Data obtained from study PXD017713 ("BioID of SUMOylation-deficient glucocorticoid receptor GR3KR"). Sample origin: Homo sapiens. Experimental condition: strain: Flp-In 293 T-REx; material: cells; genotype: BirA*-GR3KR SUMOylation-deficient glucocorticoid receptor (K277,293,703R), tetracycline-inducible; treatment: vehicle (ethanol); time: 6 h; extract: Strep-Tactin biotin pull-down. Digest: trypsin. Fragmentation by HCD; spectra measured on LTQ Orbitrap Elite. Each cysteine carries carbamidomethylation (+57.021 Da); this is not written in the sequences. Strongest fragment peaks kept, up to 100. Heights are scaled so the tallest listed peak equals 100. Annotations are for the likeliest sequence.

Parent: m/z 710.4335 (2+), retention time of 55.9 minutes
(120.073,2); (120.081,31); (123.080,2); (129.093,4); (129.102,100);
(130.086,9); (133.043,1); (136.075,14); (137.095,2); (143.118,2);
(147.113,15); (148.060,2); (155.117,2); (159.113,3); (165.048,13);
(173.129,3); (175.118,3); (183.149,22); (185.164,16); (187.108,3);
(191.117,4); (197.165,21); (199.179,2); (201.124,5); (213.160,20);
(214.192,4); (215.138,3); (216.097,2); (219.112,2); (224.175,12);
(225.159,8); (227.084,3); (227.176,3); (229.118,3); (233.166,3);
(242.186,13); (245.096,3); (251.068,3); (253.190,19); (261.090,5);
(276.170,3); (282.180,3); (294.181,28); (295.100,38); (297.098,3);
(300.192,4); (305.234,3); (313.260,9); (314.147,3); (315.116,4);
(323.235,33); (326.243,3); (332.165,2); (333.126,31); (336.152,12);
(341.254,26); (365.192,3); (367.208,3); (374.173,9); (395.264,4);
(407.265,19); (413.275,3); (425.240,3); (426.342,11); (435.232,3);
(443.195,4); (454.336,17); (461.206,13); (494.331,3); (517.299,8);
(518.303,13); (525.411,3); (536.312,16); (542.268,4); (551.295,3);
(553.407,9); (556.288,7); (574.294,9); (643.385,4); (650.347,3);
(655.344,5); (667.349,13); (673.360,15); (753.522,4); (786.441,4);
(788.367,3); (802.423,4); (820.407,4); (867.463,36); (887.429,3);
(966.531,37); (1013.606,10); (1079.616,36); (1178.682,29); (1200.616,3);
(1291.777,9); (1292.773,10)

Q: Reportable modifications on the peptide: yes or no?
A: No.

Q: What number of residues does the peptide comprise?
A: The peptide has 12 residues.

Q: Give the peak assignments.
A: 120.081 immonium F | 129.102 y1-18 | 130.086 y1-17 | 147.113 y1 | 159.113 int VS-28 | 173.129 int SL-28 | 185.164 int LV-28 | 187.108 int VS | 201.124 int SL | 213.160 int LV | 214.192 a2 | 224.175 b2-18 | 225.159 b2-17 | 242.186 b2 | 261.090 int ME | 276.170 y2-18 | 282.180 int IVS-18 | 294.181 y2 | 300.192 int IVS | 313.260 a3 | 326.243 int LVI | 332.165 int SLM | 341.254 b3 | 374.173 int LME | 407.265 y3 | 413.275 int IVSL | 426.342 a4 | 454.336 b4 | 461.206 int SLME | 525.411 a5 | 536.312 y4 | 553.407 b5 | 667.349 y5 | 753.522 b7 | 867.463 y7 | 966.531 y8 | 1013.606 b9 | 1079.616 y9 | 1178.682 y10 | 1291.777 y11 | 1292.773 y11 M+1

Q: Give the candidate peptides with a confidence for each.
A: KLVIVSLMELFK (99%)

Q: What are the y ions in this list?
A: y1, y2, y3, y4, y5, y7, y8, y9, y10 and y11.

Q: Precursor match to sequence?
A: Since the calculated m/z is 710.4358, the error works out to -3.3 ppm.

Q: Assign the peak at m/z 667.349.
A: The ion y5 accounts for m/z 667.349: the last 5 residues (MELFK), charge 1+.

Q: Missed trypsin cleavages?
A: The sequence shows 1: after K1.